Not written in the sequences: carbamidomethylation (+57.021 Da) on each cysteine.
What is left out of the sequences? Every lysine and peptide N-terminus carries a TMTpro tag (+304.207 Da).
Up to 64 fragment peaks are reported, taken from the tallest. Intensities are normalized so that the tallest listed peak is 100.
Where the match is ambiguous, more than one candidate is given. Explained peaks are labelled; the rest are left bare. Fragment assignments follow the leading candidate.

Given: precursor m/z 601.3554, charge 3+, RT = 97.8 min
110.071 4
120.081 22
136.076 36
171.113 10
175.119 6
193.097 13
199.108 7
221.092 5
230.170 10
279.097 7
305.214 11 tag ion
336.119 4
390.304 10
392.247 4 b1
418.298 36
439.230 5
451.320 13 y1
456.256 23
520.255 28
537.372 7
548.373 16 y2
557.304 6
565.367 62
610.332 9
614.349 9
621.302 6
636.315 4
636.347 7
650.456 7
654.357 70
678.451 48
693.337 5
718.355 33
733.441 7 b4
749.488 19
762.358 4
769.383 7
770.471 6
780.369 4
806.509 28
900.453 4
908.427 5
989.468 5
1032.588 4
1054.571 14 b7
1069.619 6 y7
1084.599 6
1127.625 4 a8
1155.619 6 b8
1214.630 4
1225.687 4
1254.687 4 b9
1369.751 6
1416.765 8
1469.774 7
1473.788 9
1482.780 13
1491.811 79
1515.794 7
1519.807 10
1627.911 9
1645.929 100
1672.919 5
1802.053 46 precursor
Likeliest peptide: SLVEIADTVPK with a sodium ion in place of a proton (+21.982 Da) (unlocalised) [40%]

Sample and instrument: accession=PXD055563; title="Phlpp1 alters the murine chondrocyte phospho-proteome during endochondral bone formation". Sample origin: Mus musculus. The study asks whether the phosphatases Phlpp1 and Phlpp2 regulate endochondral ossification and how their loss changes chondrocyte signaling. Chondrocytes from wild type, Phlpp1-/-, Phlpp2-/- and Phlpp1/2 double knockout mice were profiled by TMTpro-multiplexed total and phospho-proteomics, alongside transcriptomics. Sample conditions: material: chondrocytes; extract: total protein (unenriched); fraction: 06. Proteins were digested with trypsin. Recorded on Orbitrap Fusion Lumos.